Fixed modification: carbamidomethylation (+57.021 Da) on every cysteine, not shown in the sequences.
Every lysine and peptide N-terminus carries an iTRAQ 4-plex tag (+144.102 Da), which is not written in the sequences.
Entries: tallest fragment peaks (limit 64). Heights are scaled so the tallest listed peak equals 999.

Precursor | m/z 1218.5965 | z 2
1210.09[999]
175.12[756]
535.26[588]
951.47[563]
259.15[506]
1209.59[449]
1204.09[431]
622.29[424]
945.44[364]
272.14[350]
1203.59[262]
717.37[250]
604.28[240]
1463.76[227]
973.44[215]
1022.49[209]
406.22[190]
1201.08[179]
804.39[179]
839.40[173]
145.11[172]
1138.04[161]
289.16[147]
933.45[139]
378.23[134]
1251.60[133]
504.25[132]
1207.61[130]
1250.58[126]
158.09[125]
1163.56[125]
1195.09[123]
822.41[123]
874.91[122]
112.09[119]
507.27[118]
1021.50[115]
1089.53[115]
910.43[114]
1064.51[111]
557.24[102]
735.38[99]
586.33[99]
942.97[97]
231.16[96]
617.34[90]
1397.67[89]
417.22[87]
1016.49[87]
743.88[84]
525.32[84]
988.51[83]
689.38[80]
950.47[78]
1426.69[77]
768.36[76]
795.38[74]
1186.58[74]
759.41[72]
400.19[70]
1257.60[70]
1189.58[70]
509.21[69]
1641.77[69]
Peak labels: 175.12 y1, 289.16 y2, 417.22 y3, 504.25 y4, 617.34 y5, 759.41 y7, 988.51 y10, 1463.76 y15, 951.47 y19++, 1089.53 y21++, 259.15 b1, 406.22 b2, 535.26 b3, 622.29 b4, 735.38 b5, 822.41 b6, 973.44 b7, 158.09 y1-NH3, 272.14 y2-NH3, 400.19 y3-NH3, 942.97 y19-NH3++, 604.28 b4-H2O, 717.37 b5-H2O, 804.39 b6-H2O, 231.16 a1, 378.23 a2, 507.27 a3, 945.44 a7, 1209.59 p-H2O++, 1210.09 p-NH3++, 112.09 imm. R-NH3, 145.11 cleaved tag
Ranking:
1. NFESLSEAFSVASAAAALSQNR, carrying a sodium ion in place of a proton (+21.982 Da) at an undetermined site	90%
Protein's organism: Mus musculus | Neutral mass: 2435.178 Da

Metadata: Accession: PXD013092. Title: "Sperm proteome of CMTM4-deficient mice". The origin of the sample is Mus musculus. The sample: material: sperm; itraq mix: Cmtm4 knockout and wild type. Proteolysis was carried out with trypsin. The measurements were made on Q Exactive.